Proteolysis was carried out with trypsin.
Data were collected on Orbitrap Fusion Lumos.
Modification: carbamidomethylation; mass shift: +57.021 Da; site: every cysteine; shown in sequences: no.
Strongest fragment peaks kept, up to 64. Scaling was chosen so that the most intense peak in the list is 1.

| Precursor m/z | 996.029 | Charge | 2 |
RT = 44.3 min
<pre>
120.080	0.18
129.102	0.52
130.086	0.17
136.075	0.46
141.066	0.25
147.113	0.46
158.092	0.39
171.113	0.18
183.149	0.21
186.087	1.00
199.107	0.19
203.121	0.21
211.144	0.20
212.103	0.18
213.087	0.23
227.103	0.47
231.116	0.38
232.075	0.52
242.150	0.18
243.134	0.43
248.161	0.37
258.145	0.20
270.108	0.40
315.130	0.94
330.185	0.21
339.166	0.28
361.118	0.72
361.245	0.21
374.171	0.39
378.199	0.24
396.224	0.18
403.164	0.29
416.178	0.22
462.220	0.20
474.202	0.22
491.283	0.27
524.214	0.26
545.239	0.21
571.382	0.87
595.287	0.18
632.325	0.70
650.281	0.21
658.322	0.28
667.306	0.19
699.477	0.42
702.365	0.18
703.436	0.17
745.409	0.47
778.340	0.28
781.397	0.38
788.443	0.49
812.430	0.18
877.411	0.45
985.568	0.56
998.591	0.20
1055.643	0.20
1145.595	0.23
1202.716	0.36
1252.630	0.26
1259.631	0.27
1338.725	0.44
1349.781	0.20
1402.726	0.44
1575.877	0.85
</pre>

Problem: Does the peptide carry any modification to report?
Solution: No, nothing to report.

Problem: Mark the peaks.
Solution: y1 +K at 147.113, y2 +T at 248.161, y3 +L at 361.245, y5 +PL at 571.382, y6 +K at 699.477, y9 +EQV at 1055.643, y10 +F at 1202.716, y11 +F at 1349.781, y13 +PE at 1575.877, y13++ at 788.443, b2 +NA at 186.087, b3 +E at 315.130, b4 +T at 416.178, y1-H2O at 129.102, y1-NH3 at 130.086, a2 at 158.092, internal PEF at 374.171, internal PEFFE at 650.281, internal PEFFEQ at 778.340, imm(F) at 120.080

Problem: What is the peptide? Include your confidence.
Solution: NAETPEFFEQVKPLLTK (firm, 99%)
Probable co-eluting peptide: ACELNPGTM(ox)AAIIGLADEK [z=2] - b2 at 232.075, b3 at 361.118, y4 at 462.220, b4 at 474.202, y6 at 632.325, y7 at 745.409, y14 at 1402.726